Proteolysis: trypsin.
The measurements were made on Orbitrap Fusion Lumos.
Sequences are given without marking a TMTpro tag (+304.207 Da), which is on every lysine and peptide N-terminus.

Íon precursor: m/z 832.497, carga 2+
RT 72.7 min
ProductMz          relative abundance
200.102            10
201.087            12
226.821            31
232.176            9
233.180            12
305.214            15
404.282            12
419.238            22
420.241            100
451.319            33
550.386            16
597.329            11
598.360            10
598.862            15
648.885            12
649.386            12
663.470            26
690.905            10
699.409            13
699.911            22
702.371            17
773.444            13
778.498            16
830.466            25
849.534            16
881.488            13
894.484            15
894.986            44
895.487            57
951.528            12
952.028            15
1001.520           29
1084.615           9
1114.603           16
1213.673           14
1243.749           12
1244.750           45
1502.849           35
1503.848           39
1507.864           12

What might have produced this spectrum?
N[+0.9840]GPQLADLVK, probability 98%

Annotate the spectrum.
305.214,cleaved tag
420.241,b1
451.319,y1
550.386,y2
663.470,y3
702.371,b4
778.498,y4
849.534,y5
1001.520,b7
1114.603,b8
1213.673,b9
1244.750,y9

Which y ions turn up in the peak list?
y1, y2, y3, y4, y5 and y9.

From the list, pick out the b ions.
b1, b4, b7, b8 and b9.